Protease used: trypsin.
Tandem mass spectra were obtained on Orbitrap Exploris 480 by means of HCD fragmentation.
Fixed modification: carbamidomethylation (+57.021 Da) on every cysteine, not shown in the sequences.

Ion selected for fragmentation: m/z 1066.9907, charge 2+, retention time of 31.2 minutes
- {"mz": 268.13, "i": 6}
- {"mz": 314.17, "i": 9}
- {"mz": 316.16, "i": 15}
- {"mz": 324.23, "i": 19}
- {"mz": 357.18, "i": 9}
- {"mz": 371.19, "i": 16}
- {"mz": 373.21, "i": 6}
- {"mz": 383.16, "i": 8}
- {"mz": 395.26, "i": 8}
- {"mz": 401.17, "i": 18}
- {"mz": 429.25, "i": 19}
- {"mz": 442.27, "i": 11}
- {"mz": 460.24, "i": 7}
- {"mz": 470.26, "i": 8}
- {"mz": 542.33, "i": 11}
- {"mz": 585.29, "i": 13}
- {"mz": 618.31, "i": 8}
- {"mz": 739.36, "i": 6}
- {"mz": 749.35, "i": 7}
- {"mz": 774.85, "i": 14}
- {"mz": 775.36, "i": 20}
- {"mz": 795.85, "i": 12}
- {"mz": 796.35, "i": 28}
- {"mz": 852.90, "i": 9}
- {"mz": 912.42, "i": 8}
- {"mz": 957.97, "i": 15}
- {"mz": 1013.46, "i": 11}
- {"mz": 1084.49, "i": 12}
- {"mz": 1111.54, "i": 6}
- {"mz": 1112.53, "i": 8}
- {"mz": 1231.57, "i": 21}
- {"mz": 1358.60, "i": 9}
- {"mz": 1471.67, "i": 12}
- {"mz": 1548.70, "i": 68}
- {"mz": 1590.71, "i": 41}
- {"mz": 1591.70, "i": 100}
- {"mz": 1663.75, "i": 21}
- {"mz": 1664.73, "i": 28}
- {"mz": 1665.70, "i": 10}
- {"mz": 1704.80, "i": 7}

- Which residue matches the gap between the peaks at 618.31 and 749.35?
  Gap 131.04: methionine (M), residue mass 131.04.

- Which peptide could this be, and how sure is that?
  1) AIEGVDPGYFATYMGTSPEK [firm]

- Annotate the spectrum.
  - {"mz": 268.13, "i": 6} [unassigned]
- {"mz": 314.17, "i": 9} [b3]
- {"mz": 316.16, "i": 15} [unassigned]
- {"mz": 324.23, "i": 19} [unassigned]
- {"mz": 357.18, "i": 9} [unassigned]
- {"mz": 371.19, "i": 16} [b4]
- {"mz": 373.21, "i": 6} [y3]
- {"mz": 383.16, "i": 8} [unassigned]
- {"mz": 395.26, "i": 8} [unassigned]
- {"mz": 401.17, "i": 18} [internal-EGVD]
- {"mz": 429.25, "i": 19} [unassigned]
- {"mz": 442.27, "i": 11} [a5]
- {"mz": 460.24, "i": 7} [y4]
- {"mz": 470.26, "i": 8} [b5]
- {"mz": 542.33, "i": 11} [unassigned]
- {"mz": 585.29, "i": 13} [b6]
- {"mz": 618.31, "i": 8} [y6]
- {"mz": 739.36, "i": 6} [b8]
- {"mz": 749.35, "i": 7} [y7]
- {"mz": 774.85, "i": 14} [y14 2+]
- {"mz": 775.36, "i": 20} [y14 2+ iso1]
- {"mz": 795.85, "i": 12} [unassigned]
- {"mz": 796.35, "i": 28} [unassigned]
- {"mz": 852.90, "i": 9} [unassigned]
- {"mz": 912.42, "i": 8} [y8]
- {"mz": 957.97, "i": 15} [unassigned]
- {"mz": 1013.46, "i": 11} [y9]
- {"mz": 1084.49, "i": 12} [y10]
- {"mz": 1111.54, "i": 6} [unassigned]
- {"mz": 1112.53, "i": 8} [unassigned]
- {"mz": 1231.57, "i": 21} [y11]
- {"mz": 1358.60, "i": 9} [unassigned]
- {"mz": 1471.67, "i": 12} [unassigned]
- {"mz": 1548.70, "i": 68} [y14]
- {"mz": 1590.71, "i": 41} [unassigned]
- {"mz": 1591.70, "i": 100} [unassigned]
- {"mz": 1663.75, "i": 21} [y15]
- {"mz": 1664.73, "i": 28} [unassigned]
- {"mz": 1665.70, "i": 10} [unassigned]
- {"mz": 1704.80, "i": 7} [unassigned]

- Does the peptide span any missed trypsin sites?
  The peptide contains none.